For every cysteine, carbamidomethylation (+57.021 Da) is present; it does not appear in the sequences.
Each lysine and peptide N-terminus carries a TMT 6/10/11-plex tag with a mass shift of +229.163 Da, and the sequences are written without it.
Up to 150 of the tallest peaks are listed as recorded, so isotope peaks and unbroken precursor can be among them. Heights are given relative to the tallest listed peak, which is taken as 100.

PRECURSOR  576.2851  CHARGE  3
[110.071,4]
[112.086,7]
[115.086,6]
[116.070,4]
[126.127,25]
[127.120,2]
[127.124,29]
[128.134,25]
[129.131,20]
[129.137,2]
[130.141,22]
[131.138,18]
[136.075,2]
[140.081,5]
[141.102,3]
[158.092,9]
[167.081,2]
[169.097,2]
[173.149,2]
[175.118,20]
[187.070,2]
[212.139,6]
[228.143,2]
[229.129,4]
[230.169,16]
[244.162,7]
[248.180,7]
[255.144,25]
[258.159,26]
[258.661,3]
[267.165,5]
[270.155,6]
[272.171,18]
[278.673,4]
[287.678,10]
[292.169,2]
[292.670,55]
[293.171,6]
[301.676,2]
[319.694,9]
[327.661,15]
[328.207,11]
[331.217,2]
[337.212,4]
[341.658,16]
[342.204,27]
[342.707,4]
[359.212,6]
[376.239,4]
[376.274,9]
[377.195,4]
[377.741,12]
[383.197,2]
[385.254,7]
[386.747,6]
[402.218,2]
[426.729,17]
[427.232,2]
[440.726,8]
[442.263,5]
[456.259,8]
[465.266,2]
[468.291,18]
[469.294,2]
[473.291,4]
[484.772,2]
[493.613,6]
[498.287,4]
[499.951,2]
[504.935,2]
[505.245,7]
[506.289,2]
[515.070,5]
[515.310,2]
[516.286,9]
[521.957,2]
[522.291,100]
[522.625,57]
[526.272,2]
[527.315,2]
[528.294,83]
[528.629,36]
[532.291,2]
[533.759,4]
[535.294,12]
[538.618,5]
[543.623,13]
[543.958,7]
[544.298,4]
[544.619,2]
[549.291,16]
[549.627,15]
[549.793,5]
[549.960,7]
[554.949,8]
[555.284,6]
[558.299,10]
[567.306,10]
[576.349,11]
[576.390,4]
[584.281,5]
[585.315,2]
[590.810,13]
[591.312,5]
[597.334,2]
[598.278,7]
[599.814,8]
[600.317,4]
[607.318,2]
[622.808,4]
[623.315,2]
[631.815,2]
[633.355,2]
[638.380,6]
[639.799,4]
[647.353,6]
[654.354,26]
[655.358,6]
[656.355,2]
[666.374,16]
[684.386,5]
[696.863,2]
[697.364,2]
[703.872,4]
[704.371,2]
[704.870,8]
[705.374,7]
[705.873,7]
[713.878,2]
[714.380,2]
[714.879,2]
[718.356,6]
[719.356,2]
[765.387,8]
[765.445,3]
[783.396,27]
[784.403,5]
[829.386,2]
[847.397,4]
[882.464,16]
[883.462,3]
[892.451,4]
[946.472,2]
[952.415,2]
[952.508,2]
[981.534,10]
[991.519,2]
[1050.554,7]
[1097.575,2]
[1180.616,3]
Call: ERS[+79.9663]VVEGEM[+15.9949]LPR, high, 99%
Mods: phosphorylation on S3 and oxidation on M9
Theoretical neutral mass: 1725.8324 Da
Precursor error: +0.6 ppm
Intensity explained: 46%
Backbone bonds with an ion: 10 of 11
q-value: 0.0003
Protein match: Uncharacterized protein (CHLRE_01g049300v5, A0A2K3E7X6)
Protein positions: 785-796
Taxon: Chlamydomonas reinhardtii
Observed mass: 1725.833 Da
Residues whose order the peaks leave open: none
Ion assignments: [(112.086, "immonium R-NH3"), (126.127, "reporter"), (127.120, "reporter"), (127.124, "reporter"), (128.134, "reporter"), (129.131, "reporter"), (129.137, "reporter"), (130.141, "reporter"), (131.138, "reporter"), (158.092, "y1-NH3"), (175.118, "y1"), (230.169, "tag ion"), (255.144, "y2-NH3"), (258.159, "b2++"), (258.661, "b2++ M+1"), (272.171, "y2"), (292.670, "b3-H3PO4++"), (293.171, "b3-H3PO4++ M+1"), (331.217, "a1"), (341.658, "b3++"), (342.204, "b4-H3PO4++"), (342.707, "b4-H3PO4++ M+1"), (359.212, "b1"), (385.254, "y3"), (440.726, "b5++"), (456.259, "b6-H3PO4++"), (468.291, "y4-CH4SO"), (469.294, "y4-CH4SO M+1"), (484.772, "b7-H3PO4++"), (498.287, "b2-NH3"), (505.245, "b6++"), (515.310, "b2"), (532.291, "y4"), (533.759, "b7++"), (543.623, "precursor-H3PO4+++"), (543.958, "precursor-H3PO4+++ M+1"), (544.298, "precursor-H3PO4+++ M+2"), (549.291, "b8-H3PO4++"), (549.793, "b8-H3PO4++ M+1"), (554.949, "precursor-CH4SO+++"), (555.284, "precursor-CH4SO+++ M+1"), (597.334, "y5-CH4SO"), (598.278, "b8++"), (622.808, "b9-H3PO4++"), (623.315, "b9-H3PO4++ M+1"), (654.354, "y6-CH4SO"), (655.358, "y6-CH4SO M+1"), (656.355, "y6-CH4SO M+2"), (718.356, "y6"), (719.356, "y6 M+1"), (783.396, "y7-CH4SO"), (784.403, "y7-CH4SO M+1"), (829.386, "y7-H2O"), (847.397, "y7"), (882.464, "y8-CH4SO"), (883.462, "y8-CH4SO M+1"), (981.534, "y9-CH4SO"), (1097.575, "b8-H3PO4")]

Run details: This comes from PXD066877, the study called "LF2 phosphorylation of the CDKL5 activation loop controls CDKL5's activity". The sample was sourced from Chlamydomonas reinhardtii. The study asks how the kinase CDKL5 (LF5) is activated by LF2 and how its loss changes cilia in Chlamydomonas. Purified flagella from wild type and lf5 mutant cells, along with CDKL5 mutant and rescued strains, were compared by TMT-labelled proteomics and phosphoproteomics. Each run holds a TMT mix of several strains. Recorded for this sample: method: TMT 6-plex, Q Exactive Plus. The protease used was trypsin. Frag. method: HCD.